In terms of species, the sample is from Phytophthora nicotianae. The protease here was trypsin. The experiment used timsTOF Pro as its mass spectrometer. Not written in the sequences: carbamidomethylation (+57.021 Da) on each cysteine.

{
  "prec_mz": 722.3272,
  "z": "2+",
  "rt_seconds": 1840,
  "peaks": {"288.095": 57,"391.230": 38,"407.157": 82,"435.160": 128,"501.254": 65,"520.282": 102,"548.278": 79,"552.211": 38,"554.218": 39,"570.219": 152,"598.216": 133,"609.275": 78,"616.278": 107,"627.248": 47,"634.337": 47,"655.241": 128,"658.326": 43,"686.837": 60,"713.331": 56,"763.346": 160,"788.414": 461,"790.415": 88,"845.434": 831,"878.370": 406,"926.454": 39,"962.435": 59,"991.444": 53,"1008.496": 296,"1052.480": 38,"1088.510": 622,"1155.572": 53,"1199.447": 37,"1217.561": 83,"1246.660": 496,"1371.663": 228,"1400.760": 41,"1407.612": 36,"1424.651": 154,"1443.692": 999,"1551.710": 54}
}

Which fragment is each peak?
y3 (501.254); y4 (616.278); y5 (763.346); y6 (878.370); y7 (991.444); y8 (1088.510); y9 (1217.561); y9²⁺ (609.275); b5-H2O (548.278); precursor-H2O²⁺ (713.331)

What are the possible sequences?
EPEPIDFDYYR [high]

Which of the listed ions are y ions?
y3, y4, y5, y6, y7, y8 and y9.

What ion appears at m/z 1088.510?
Peak at m/z 1088.510, assigned y8: the last 8 residues (PIDFDYYR), charge 1+.

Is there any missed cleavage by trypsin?
Missed cleavages: none.

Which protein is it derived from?
Uncharacterized protein (L914_09889, W2IWL4), residues 56 to 66; number of other genes with the same peptide: 1.